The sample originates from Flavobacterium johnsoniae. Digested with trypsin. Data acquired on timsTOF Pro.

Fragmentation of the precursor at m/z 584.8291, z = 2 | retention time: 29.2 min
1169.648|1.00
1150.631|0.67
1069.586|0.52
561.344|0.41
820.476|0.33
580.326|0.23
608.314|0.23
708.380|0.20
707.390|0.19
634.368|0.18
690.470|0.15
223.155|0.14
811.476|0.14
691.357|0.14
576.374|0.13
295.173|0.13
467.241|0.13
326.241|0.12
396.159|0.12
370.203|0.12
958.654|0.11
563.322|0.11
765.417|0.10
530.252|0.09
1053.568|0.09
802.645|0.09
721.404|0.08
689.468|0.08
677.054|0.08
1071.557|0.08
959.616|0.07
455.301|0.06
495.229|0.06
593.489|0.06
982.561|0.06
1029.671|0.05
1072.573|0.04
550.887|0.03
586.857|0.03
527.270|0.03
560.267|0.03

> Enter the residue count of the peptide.
Length: 11 residues.

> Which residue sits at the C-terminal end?
Lysine, written K.

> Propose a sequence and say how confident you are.
VSGNHIVLMAK
Chance of being right: 0.99

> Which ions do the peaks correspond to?
a_5 467.241 | b_5 495.229 | y_5 561.344 | a_6 580.326 | b_6 608.314 | b_7 707.390 | y_7 811.476 | b_8 820.476 | y_9 982.561 | y_10 1069.586

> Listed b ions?
b5, b6, b7 and b8.

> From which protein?
SusC/RagA family TonB-linked outer membrane protein (BKM63_11210, A0A1J7BU03), residues 110 to 120.

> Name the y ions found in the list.
y5, y7, y9 and y10.

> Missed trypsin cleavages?
Missed cleavages: none.